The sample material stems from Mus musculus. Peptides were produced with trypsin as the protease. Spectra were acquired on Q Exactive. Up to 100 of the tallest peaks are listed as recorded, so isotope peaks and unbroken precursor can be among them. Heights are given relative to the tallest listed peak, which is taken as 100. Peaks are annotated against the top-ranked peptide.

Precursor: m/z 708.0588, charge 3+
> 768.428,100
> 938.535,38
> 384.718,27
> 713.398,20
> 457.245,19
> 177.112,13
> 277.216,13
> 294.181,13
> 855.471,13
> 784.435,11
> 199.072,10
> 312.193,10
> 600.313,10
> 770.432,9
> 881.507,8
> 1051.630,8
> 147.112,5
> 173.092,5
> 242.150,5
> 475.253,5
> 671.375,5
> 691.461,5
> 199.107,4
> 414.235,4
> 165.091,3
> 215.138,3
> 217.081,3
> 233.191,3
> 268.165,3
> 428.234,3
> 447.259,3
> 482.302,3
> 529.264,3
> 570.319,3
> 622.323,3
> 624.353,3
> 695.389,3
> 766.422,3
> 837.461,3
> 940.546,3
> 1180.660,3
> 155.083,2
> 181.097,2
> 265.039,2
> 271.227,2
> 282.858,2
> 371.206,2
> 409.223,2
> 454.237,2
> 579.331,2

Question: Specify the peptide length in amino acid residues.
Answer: 19 residues in total.

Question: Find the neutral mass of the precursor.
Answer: The value is 2121.155 Da, the product of (m/z − 1.00728) and 3.

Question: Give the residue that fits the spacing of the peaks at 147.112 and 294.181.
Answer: The gap amounts to 147.069; the matching residue is phenylalanine (F) at residue mass 147.068.

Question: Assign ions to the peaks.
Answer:
y1: 147.112
y2: 294.181
y3: 457.245
y5: 671.375
y6: 768.428
y6++: 384.718
y7: 881.507
y8: 938.535
y10: 1180.660
b2: 173.092
b4: 414.235
b5: 600.313
b6: 713.398
b7: 784.435
b8: 855.471
b2-H2O: 155.083
b3-H2O: 268.165
b6-H2O: 695.389
b7-H2O: 766.422
b8-H2O: 837.461
int(PT-H2O): 181.097
int(SE-H2O): 199.072
int(PT): 199.107
int(TL): 215.138
int(SE): 217.081
int(LQ): 242.150
int(IPT): 312.193
int(WIA): 371.206
int(PTIY): 475.253
int(PTIYF): 622.323

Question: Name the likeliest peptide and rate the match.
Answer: ATLQWIAASELGIPTIYFK
Estimated confidence: 99%
Next best: none

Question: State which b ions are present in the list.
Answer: b2, b4, b5, b6, b7 and b8.

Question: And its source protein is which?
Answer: A-kinase anchor protein SPHKAP (Sphkap, Q6NSW3), residues 1613 to 1631.

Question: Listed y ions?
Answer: y1, y2, y3, y5, y6, y7, y8 and y10.

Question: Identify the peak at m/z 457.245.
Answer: At m/z 457.245: y3, corresponding to the last 3 residues (YFK), charge 1+.